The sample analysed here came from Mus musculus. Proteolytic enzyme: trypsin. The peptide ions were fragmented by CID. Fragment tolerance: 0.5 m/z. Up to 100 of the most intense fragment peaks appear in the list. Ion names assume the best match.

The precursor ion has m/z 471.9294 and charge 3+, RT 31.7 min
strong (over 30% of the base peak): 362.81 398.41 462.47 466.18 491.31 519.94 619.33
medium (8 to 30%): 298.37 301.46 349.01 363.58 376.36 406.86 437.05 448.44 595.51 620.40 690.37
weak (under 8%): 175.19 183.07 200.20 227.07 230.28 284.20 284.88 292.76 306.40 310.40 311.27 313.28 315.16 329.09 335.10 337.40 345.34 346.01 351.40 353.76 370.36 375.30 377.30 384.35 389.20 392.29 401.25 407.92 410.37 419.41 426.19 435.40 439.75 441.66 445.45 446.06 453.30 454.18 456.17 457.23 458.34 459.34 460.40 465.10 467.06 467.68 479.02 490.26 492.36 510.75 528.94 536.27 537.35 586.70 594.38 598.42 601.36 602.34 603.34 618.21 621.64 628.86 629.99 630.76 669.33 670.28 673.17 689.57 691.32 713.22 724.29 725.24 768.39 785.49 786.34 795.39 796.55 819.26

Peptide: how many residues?
Residues: 8.

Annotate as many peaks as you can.
376.36 = y1 +K[+229.1629], 491.31 = y2 +D, 619.33 = y3 +Q, 690.37 = y4 +A, 410.37 = y5^2+ +E, 458.34 = b2 +[+229.1629]-LD, 595.51 = b3 +H, 298.37 = b3^2+, 724.29 = b4 +E, 362.81 = b4^2+, 795.39 = b5 +A, 398.41 = b5^2+, 462.47 = b6^2+ +Q, 519.94 = b7^2+ +D, 602.34 = y3-NH3, 466.18 = p-H2O^3+, 377.30 = y1 isotope, 459.34 = b2 isotope, 492.36 = y2 isotope, 603.34 = y3-NH3 isotope, 620.40 = y3 isotope, 691.32 = y4 isotope, 725.24 = b4 isotope, 796.55 = b5 isotope

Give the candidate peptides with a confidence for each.
[+229.1629]-LDHEAQDK[+229.1629] [0.99]

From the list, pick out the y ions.
y1, y2, y3, y4 and y5.